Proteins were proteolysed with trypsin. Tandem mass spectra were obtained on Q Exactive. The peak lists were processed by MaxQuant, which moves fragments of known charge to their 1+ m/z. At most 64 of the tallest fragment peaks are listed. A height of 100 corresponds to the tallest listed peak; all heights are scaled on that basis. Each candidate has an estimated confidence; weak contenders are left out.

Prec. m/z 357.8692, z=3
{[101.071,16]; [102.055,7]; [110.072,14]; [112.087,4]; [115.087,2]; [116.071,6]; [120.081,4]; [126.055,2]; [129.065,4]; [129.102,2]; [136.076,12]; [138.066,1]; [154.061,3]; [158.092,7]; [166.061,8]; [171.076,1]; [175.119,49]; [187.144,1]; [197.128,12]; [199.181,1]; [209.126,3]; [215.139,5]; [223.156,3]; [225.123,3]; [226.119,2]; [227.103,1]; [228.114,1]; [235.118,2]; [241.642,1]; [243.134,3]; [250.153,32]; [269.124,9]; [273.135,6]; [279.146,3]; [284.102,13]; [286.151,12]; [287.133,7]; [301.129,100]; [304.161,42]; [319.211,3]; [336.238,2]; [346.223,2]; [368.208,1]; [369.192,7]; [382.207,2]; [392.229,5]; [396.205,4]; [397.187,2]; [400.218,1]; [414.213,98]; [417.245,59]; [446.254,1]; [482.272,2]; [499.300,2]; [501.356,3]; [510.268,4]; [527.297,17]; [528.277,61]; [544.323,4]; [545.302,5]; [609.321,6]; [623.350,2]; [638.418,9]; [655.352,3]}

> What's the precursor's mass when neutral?
1070.586 Da. Working: subtract the proton mass 1.00728 from the m/z, then multiply by 3.

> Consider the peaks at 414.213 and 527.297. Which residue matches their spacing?
Spacing 113.084 -> leucine or isoleucine (L/I), residue mass 113.084.

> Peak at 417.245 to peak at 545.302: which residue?
Gap of 128.057 observed, consistent with residue mass 128.059 for glutamine (Q).

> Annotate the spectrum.
101.07 Q immonium, 102.06 E immonium, 110.07 H immonium, 112.09 R-NH3 immonium, 136.08 Y immonium, 158.09 y1-NH3, 175.12 y1, 209.13 y3²⁺, 215.14 internal LE-CO, 225.12 internal LE-H2O, 243.13 internal LE, 273.14 a2, 286.15 y2-H2O, 287.13 y2-NH3, 301.13 b2, 304.16 y2, 396.21 b3-H2O, 400.22 y3-NH3, 414.21 b3, 417.25 y3, 446.25 y7-NH3²⁺, 499.30 a4, 527.30 b4, 528.28 y4-NH3, 545.30 y4, 655.35 b5

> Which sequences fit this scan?
YHLLQLER
Assignment confidence: 99%

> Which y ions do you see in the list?
y1, y2, y3 and y4.

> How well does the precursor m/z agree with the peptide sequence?
Calc. m/z 357.8697, error -1.4 ppm.

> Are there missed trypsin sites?
No missed sites.